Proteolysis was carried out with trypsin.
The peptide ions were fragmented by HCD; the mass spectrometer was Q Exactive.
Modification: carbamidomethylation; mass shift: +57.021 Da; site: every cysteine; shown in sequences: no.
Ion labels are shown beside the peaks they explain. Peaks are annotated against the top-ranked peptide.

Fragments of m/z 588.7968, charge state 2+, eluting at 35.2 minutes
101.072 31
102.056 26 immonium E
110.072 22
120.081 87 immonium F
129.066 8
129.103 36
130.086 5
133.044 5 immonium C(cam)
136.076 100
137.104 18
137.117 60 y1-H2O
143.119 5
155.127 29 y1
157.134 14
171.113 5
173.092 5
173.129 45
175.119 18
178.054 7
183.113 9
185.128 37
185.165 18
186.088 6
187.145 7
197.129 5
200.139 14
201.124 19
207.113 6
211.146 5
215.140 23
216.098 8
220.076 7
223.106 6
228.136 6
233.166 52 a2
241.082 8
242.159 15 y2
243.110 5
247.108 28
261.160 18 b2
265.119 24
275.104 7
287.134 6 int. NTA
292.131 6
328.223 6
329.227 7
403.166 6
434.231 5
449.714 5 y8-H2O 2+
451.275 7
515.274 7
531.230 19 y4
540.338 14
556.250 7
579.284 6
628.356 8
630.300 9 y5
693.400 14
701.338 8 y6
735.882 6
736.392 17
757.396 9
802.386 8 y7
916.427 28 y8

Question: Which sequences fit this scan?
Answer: LFNTAVCESK(+8.01)
Conf.: almost certain, 99%

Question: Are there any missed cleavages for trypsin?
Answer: None.

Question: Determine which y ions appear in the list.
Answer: y1, y2, y4, y5, y6, y7 and y8.

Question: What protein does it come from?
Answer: N-alpha-acetyltransferase 15, NatA auxiliary subunit (NAA15, Q9BXJ9, Homo sapiens), residues 715 to 724.